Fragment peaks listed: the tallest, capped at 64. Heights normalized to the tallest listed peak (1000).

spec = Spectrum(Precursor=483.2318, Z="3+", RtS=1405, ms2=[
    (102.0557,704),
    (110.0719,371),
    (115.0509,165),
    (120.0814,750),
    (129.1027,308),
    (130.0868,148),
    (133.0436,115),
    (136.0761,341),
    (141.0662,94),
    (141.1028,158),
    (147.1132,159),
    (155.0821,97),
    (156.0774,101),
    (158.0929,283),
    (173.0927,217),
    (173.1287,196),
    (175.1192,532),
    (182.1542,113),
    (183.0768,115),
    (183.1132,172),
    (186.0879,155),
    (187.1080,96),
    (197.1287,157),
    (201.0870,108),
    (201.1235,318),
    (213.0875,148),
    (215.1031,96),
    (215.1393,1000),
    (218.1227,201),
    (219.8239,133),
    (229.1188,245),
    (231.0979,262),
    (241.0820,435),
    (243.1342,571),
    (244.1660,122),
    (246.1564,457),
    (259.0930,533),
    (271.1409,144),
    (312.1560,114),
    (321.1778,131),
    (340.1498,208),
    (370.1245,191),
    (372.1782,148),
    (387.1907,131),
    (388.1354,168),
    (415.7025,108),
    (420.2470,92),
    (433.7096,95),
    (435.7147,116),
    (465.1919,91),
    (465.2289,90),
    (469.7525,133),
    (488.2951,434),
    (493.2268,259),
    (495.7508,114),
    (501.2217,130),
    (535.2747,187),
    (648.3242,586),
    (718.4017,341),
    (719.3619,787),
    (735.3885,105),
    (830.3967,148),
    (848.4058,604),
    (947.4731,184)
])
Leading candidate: LEEEVEAC(+57.02)K(+114.04)AR (prob. 99%)
Modified residues: carbamidomethylation on C8 and a diglycine remnant of ubiquitin on K9 | Calculated mass: 1446.6773 Da | Precursor mass error: -2.6 ppm | Explained intensity: 45% | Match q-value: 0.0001 | Protein: Microtubule-actin cross-linking factor 1, isoforms 1/2/3/4/5 (MACF1, Q9UPN3) | Residues the ladder does not order: L1-E2
Peak annotations: 102.06 [imm. E], 133.04 [imm. C(cam)], 158.09 [y1-NH3], 175.12 [y1], 215.14 [a2], 243.13 [b2], 246.16 [y2], 370.12 [EEE-H2O internal], 372.18 [b3], 388.14 [EEE internal], 415.70 [y6-H2O^2], 488.30 [y3], 501.22 [b4], 648.32 [y4], 719.36 [y5], 830.40 [y6-H2O], 848.41 [y6], 947.47 [y7]

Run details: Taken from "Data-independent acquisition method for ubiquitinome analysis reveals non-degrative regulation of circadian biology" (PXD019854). Sample source (organism): Homo sapiens. The sample: strain: U2OS; material: cells; treatment: MG132 (proteasome inhibitor); dose: 10 µM; time: 4 h; medium: DMEM with 10% fetal bovine serum; extract: diGly (K-ε-GG) antibody enrichment; fraction: pool P1. Peptides were generated by digestion with trypsin. MS instrument: Q Exactive | fragmentation: HCD.